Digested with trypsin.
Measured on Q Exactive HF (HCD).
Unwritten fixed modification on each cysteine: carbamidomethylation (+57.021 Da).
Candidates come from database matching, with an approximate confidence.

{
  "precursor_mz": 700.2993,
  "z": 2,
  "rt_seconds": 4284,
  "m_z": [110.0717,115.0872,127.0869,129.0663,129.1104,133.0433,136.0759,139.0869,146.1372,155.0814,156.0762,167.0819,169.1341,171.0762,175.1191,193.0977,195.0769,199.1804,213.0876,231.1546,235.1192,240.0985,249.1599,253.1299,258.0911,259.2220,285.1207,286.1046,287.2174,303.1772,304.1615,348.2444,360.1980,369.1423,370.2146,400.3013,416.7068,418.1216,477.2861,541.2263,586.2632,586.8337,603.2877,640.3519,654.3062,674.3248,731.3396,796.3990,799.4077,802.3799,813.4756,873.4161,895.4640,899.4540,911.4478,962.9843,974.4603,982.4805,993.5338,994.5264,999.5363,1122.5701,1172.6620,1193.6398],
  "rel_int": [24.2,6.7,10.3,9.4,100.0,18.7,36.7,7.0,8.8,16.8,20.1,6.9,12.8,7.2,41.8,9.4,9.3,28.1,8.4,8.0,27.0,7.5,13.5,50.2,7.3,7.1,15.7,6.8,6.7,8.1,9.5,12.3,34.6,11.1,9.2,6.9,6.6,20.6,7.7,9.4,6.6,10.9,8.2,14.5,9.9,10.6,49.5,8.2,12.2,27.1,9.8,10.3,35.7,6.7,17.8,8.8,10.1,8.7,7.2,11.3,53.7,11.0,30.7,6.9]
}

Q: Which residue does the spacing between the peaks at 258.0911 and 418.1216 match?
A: Taking the difference yields 160.0305, in agreement with cysteine (C) with carbamidomethylation, residue mass 160.0306.

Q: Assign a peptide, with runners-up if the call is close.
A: CPCASGLLCQPH [high]

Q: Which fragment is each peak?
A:
110.0717  imm. H
133.0433  a1
156.0762  y1
235.1192  y2-H2O
253.1299  y2
258.0911  b2
418.1216  b3
541.2263  y4
654.3062  y5
911.4478  y8
982.4805  y9